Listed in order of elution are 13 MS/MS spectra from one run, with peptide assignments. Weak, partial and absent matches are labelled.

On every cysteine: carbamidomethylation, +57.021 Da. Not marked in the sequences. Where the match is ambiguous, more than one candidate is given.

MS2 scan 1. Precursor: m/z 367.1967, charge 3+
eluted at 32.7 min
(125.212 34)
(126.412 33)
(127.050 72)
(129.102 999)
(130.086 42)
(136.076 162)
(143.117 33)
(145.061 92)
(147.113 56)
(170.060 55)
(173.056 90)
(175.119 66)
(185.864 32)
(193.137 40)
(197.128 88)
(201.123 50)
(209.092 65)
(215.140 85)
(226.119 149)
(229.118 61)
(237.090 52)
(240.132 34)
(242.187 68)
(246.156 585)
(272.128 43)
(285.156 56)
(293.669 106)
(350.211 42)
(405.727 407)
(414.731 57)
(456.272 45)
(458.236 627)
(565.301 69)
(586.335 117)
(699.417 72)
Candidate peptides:
  DGVEIKPDAR (high)
Calculated mass: 1098.5669 Da | Mass error: +1.2 ppm | Bond coverage: 7 of 9 | Precursor neutral mass: 1098.568 Da | Residues whose order the peaks leave open: D1-G2, P7-D8
Fragment ions: 175.119 y1 +R, 246.156 y2 +A, 458.236 y4 +PD, 586.335 y5 +K, 293.669 y5++, 699.417 y6 +I, 350.211 y6++, 414.731 y7++ +E, 173.056 b2 +DG, 272.128 b3 +V, 285.156 y5-NH3++, 405.727 y7-H2O++, 145.061 a2, 201.123 int(VE-CO), 229.118 int(VE), 242.187 int(IK)

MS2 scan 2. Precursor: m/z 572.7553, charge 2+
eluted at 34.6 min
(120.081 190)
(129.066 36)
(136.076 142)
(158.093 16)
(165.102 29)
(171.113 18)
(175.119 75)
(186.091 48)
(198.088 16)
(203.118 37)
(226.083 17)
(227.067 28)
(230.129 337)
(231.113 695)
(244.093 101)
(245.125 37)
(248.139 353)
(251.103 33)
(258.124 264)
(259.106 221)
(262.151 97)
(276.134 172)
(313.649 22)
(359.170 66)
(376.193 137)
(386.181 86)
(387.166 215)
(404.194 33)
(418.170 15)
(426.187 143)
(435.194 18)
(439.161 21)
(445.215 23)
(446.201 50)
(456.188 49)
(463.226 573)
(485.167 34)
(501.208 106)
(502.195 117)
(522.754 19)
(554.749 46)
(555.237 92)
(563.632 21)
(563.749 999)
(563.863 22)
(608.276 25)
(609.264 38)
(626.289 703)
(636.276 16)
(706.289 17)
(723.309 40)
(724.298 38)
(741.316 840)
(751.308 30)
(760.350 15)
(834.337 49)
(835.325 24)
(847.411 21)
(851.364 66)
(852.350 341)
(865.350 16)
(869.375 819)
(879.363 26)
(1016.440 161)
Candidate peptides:
  QFQDYSNSR (high)
Calculated mass: 1143.4945 Da | Mass error: +1.4 ppm | Bond coverage: 8 of 8 | Precursor neutral mass: 1143.496 Da | Residues whose order the peaks leave open: none
Fragment ions: 175.119 y1 +R, 262.151 y2 +S, 376.193 y3 +N, 463.226 y4 +S, 626.289 y5 +Y, 313.649 y5++, 741.316 y6 +D, 869.375 y7 +Q, 435.194 y7++, 1016.440 y8 +F, 276.134 b2 +QF, 404.194 b3 +Q, 158.093 y1-NH3, 245.125 y2-NH3, 359.170 y3-NH3, 445.215 y4-H2O, 446.201 y4-NH3, 608.276 y5-H2O, 609.264 y5-NH3, 723.309 y6-H2O, 851.364 y7-H2O, 852.350 y7-NH3, 426.187 y7-H2O++, 258.124 b2-H2O, 259.106 b2-NH3, 386.181 b3-H2O, 387.166 b3-NH3, 501.208 b4-H2O, 502.195 b4-NH3, 751.308 b6-H2O, 865.350 b7-H2O, 248.139 a2, 563.749 p-H2O++, 244.093 int(QD), 251.103 int(YS), 120.081 imm(F), 136.076 imm(Y)

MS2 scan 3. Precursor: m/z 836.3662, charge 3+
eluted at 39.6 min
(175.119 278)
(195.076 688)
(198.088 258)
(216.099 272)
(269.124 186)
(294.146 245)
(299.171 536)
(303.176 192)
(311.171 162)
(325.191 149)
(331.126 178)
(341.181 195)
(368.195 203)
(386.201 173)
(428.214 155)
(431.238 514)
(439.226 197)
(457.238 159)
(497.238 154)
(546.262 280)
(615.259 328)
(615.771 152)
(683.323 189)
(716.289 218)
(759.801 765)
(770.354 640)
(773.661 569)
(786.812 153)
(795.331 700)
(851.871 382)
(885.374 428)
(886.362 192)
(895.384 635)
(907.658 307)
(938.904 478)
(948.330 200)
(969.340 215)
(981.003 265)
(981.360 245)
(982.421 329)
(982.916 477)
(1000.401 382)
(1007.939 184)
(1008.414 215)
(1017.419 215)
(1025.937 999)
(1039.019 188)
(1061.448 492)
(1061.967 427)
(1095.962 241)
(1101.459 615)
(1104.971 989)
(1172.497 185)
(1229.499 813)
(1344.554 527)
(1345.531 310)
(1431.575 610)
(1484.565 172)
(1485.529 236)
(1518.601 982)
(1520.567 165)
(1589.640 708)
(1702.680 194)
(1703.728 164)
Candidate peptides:
  GLQSASSSSLASSDGATDDSHDQQR (high)
Calculated mass: 2506.0804 Da | Mass error: -1.4 ppm | Bond coverage: 22 of 24 | Precursor neutral mass: 2506.077 Da | Residues whose order the peaks leave open: G1-Q3
Fragment ions: 175.119 y1 +R, 303.176 y2 +Q, 431.238 y3 +Q, 546.262 y4 +D, 683.323 y5 +H, 770.354 y6 +S, 885.374 y7 +D, 1000.401 y8 +D, 1101.459 y9 +T, 1172.497 y10 +A, 1229.499 y11 +G, 615.259 y11++, 1344.554 y12 +D, 1431.575 y13 +S, 716.289 y13++, 1518.601 y14 +S, 759.801 y14++, 1589.640 y15 +A, 795.331 y15++, 851.871 y16++ +L, 895.384 y17++ +S, 938.904 y18++ +S, 982.421 y19++ +S, 1025.937 y20++ +S, 1061.448 y21++ +A, 1104.971 y22++ +S, 299.171 b3 +GLQ, 386.201 b4 +S, 457.238 b5 +A, 786.812 y15-NH3++, 886.362 y17-H2O++, 1017.419 y20-NH3++, 1095.962 y22-H2O++, 368.195 b4-H2O, 439.226 b5-H2O, 198.088 int(QS-H2O), 216.099 int(QS), 331.126 int(SDGA), 982.916 y19++ isotope

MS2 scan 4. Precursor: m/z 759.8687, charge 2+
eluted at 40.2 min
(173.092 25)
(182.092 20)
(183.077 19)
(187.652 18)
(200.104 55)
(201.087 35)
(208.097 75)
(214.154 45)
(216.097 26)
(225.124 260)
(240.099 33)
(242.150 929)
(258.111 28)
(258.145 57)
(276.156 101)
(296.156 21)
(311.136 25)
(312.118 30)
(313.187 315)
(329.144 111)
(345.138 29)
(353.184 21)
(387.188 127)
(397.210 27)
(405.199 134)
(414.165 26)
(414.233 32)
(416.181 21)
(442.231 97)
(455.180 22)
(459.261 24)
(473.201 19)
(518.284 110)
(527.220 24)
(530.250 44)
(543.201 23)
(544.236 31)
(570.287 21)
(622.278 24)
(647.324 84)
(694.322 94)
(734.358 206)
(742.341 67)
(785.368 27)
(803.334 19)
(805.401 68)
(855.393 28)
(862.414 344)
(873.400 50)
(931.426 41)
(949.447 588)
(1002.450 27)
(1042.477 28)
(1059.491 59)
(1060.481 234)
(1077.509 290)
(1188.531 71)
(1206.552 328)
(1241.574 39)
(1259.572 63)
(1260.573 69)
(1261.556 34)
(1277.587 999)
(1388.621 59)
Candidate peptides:
  LQAEQSGASEIEEK (high)
Calculated mass: 1517.7209 Da | Mass error: +1.3 ppm | Bond coverage: 11 of 13 | Precursor neutral mass: 1517.723 Da | Residues whose order the peaks leave open: L1-Q2, E13-K14
Fragment ions: 276.156 y2 +EK, 405.199 y3 +E, 518.284 y4 +I, 647.324 y5 +E, 734.358 y6 +S, 805.401 y7 +A, 862.414 y8 +G, 949.447 y9 +S, 1077.509 y10 +Q, 1206.552 y11 +E, 1277.587 y12 +A, 242.150 b2 +LQ, 313.187 b3 +A, 442.231 b4 +E, 570.287 b5 +Q, 258.145 y2-H2O, 387.188 y3-H2O, 931.426 y9-H2O, 1059.491 y10-H2O, 1060.481 y10-NH3, 530.250 y10-H2O++, 1188.531 y11-H2O, 1259.572 y12-H2O, 1260.573 y12-NH3, 1388.621 y13-NH3, 694.322 y13-H2O++, 225.124 b2-NH3, 296.156 b3-NH3, 855.393 b9-NH3, 214.154 a2, 414.233 a4, 173.092 int(AE-CO), 183.077 int(AE-H2O), 200.104 int(QA), 201.087 int(AE), 216.097 int(QS), 240.099 int(EQ-H2O), 258.111 int(EQ), 311.136 int(QAE-H2O), 329.144 int(QAE), 345.138 int(EQS), 416.181 int(AEQS)

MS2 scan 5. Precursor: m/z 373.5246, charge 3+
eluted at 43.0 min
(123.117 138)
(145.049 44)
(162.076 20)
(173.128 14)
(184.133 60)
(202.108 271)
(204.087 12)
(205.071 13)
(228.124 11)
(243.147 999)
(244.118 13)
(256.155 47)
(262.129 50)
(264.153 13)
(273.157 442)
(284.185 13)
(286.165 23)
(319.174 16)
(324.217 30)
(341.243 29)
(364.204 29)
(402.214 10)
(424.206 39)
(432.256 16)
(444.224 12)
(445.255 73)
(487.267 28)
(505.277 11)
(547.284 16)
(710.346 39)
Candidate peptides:
  ASIHYDLSGR (fairly high)
Calculated mass: 1117.5516 Da | Mass error: +0.3 ppm | Bond coverage: 5 of 9 | Precursor neutral mass: 1117.552 Da | Residues whose order the peaks leave open: A1-I3, S8-R10
Fragment ions: 319.174 y3 +SGR, 432.256 y4 +L, 547.284 y5 +D, 710.346 y6 +Y, 424.206 y7++ +H

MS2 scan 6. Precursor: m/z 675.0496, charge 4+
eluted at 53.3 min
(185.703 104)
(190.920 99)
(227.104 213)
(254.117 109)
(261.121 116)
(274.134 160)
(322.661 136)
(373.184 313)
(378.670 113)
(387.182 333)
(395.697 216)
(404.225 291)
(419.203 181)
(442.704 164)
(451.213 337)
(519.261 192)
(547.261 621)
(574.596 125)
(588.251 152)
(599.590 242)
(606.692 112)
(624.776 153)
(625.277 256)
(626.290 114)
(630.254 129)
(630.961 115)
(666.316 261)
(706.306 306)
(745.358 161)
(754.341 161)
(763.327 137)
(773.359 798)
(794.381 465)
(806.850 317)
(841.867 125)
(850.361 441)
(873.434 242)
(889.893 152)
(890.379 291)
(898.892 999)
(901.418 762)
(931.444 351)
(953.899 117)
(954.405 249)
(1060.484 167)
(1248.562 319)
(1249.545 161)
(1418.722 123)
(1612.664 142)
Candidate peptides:
  FDRQPEQPSSNYGMEHQFDTQR (high)
Calculated mass: 2696.1674 Da | Mass error: +0.7 ppm | Bond coverage: 16 of 21 | Precursor neutral mass: 2696.169 Da | Residues whose order the peaks leave open: F1-R3, G13-M14, T20-R22
Fragment ions: 404.225 y3 +TQR, 519.261 y4 +D, 666.316 y5 +F, 794.381 y6 +Q, 931.444 y7 +H, 1060.484 y8 +E, 1248.562 y10 +GM, 624.776 y10++, 706.306 y11++ +Y, 763.327 y12++ +N, 1612.664 y13 +S, 806.850 y13++, 850.361 y14++ +S, 898.892 y15++ +P, 599.590 y15+++, 419.203 b3 +FDR, 547.261 b4 +Q, 274.134 b4++, 322.661 b5++ +P, 773.359 b6 +E, 387.182 b6++, 901.418 b7 +Q, 451.213 b7++, 889.893 y15-H2O++, 890.379 y15-NH3++, 953.899 y16-H2O++, 954.405 y16-NH3++, 378.670 b6-NH3++, 442.704 b7-NH3++, 227.104 int(PE)

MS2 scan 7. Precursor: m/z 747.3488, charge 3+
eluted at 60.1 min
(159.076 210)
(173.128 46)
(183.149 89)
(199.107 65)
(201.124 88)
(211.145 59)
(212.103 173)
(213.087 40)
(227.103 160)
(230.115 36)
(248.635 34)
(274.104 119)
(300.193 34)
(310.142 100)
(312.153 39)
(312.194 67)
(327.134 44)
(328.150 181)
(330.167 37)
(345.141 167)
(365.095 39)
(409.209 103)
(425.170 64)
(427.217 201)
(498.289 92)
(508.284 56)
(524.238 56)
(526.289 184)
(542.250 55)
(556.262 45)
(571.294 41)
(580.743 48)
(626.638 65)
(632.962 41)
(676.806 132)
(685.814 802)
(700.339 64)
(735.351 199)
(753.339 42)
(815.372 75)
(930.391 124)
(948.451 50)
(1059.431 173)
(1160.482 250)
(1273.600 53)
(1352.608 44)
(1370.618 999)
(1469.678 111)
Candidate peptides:
  ASADPETVVPLTEDDEGHTTR (high)
Calculated mass: 2239.0240 Da | Mass error: +0.2 ppm | Bond coverage: 11 of 20 | Precursor neutral mass: 2239.025 Da | Residues whose order the peaks leave open: A1-S2, P5-V8, P10-L11, G17-R21
Fragment ions: 571.294 y5, 700.339 y6 +E, 815.372 y7 +D, 930.391 y8 +D, 1059.431 y9 +E, 1160.482 y10 +T, 580.743 y10++, 1370.618 y12 +PL, 685.814 y12++, 1469.678 y13 +V, 735.351 y13++, 948.451 y17++, 159.076 b2 +AS, 230.115 b3 +A, 345.141 b4 +D, 248.635 y4-H2O++, 1352.608 y12-H2O, 676.806 y12-H2O++, 212.103 b3-H2O, 327.134 b4-H2O, 753.339 b8-H2O, 173.128 int(TV-CO), 183.149 int(PL-CO), 199.107 int(PE-CO), 201.124 int(TV), 211.145 int(PL), 213.087 int(DP), 227.103 int(PE), 274.104 int(SAD), 300.193 int(TVV), 310.142 int(PET-H2O), 312.153 int(ETV-H2O), 312.194 int(PLT), 328.150 int(PET), 330.167 int(ETV), 427.217 int(PETV), 526.289 int(PETVV), 556.262 int(PLTED)

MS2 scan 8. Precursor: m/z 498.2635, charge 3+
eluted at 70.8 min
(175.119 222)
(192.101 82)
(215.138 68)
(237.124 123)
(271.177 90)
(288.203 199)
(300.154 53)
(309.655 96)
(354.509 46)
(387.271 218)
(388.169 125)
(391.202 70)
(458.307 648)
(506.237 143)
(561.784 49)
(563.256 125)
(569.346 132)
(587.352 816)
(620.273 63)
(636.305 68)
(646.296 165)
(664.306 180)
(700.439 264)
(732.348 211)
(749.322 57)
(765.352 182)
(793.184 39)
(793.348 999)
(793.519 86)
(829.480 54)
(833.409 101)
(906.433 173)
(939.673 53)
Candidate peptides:
  ARYDGTEIEAVLR (high)
Calculated mass: 1491.7682 Da | Mass error: +0.3 ppm | Bond coverage: 9 of 12 | Precursor neutral mass: 1491.769 Da | Residues whose order the peaks leave open: A1-D4
Fragment ions: 175.119 y1 +R, 288.203 y2 +L, 387.271 y3 +V, 458.307 y4 +A, 587.352 y5 +E, 700.439 y6 +I, 829.480 y7 +E, 506.237 b4, 563.256 b5 +G, 664.306 b6 +T, 793.348 b7 +E, 906.433 b8 +I, 271.177 y2-NH3, 569.346 y5-H2O, 646.296 b6-H2O, 388.169 b7-H2O++, 765.352 a7, 300.154 int(EAV)

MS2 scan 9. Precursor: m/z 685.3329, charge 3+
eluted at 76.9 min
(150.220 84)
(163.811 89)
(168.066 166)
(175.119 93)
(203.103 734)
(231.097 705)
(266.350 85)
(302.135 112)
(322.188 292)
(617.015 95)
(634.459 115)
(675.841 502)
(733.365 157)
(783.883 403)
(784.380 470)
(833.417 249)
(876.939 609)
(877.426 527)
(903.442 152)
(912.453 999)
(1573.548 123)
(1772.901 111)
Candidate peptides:
  TEASVTDLPERQEFEFR (high)
Calculated mass: 2052.9752 Da | Mass error: +0.8 ppm | Bond coverage: 8 of 16 | Precursor neutral mass: 2052.977 Da | Residues whose order the peaks leave open: T1-E2, L8-E15
Fragment ions: 175.119 y1 +R, 322.188 y2 +F, 675.841 y10++, 733.365 y11++ +D, 783.883 y12++ +T, 833.417 y13++ +V, 876.939 y14++ +S, 912.453 y15++ +A, 231.097 b2 +TE, 302.135 b3 +A, 903.442 y15-H2O++, 203.103 a2, 784.380 y12++ isotope

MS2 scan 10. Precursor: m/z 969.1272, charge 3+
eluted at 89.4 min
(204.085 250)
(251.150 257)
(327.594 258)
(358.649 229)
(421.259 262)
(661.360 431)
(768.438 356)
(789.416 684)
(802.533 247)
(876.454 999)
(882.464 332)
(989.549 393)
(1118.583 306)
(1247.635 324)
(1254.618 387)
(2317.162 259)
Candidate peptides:
  HLVASFLNADDAEM(+15.99)QEELSGASSQLAR (fairly high)
Calculated mass: 2904.3560 Da | Mass error: +1.3 ppm | Bond coverage: 10 of 26 | Precursor neutral mass: 2904.360 Da | Residues whose order the peaks leave open: H1-L2, V3-A4, S5-L7, N8-A12, E13-Q15, G20-A21, S22-R27
Fragment ions: 661.360 y6, 789.416 y8 +GA, 876.454 y9 +S, 989.549 y10 +L, 1118.583 y11 +E, 1247.635 y12 +E, 251.150 b2 +HL, 421.259 b4 +VA, 768.438 b7 +SFL, 1254.618 b12

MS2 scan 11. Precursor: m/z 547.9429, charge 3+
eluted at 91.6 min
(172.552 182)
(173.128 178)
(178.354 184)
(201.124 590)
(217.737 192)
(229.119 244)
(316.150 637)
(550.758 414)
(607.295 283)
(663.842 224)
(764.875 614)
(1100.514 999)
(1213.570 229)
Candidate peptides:
  ISDLIGDFDRFSEK (fairly high)
Calculated mass: 1640.8046 Da | Mass error: +1.4 ppm | Bond coverage: 5 of 13 | Precursor neutral mass: 1640.807 Da | Residues whose order the peaks leave open: G6-K14
Fragment ions: 1100.514 y9, 550.758 y9++, 1213.570 y10 +I, 607.295 y10++, 663.842 y11++ +L, 764.875 y13++ +SD, 201.124 b2 +IS, 316.150 b3 +D, 173.128 a2, 229.119 int(DL)

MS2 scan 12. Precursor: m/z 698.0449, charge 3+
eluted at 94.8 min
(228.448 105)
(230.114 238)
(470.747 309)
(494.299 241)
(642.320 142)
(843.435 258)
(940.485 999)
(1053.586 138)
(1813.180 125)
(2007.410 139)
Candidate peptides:
  DFTRAVHLIVSNAHWGIR (low)
Precursor neutral mass: 2091.113 Da
Fragment ions: 940.485 b8, 470.747 b8++, 1053.586 b9 +I

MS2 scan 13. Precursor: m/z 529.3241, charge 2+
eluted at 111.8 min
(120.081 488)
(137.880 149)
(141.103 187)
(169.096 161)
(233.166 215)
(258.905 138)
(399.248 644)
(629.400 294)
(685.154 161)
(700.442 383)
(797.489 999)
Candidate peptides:
  LFPALDLLR (fairly high)
Calculated mass: 1056.6332 Da | Mass error: +0.5 ppm | Bond coverage: 3 of 8 | Precursor neutral mass: 1056.634 Da | Residues whose order the peaks leave open: L1-F2, L5-R9
Fragment ions: 629.400 y5, 700.442 y6 +A, 797.489 y7 +P, 399.248 y7++, 233.166 a2, 141.103 int(PA-CO), 169.096 int(PA), 120.081 imm(F)

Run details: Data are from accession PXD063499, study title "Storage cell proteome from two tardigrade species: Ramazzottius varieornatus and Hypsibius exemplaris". Species listed for the study: Ramazzottius varieornatus and Hypsibius exemplaris. Storage cells from 100 starved adults per replicate isolated in HBSS, filtered (35 µm), processed with iST kit (lysis, trypsin digestion); nanoLC C18 120 min gradient, Orbitrap Exploris 480 with FAIMS (CV -45/-60), DDA HCD. Conditions of this sample: material: storage cells; treatment: starved 48 h. Proteins were digested with trypsin. Data were collected with HCD fragmentation on Orbitrap Exploris 480.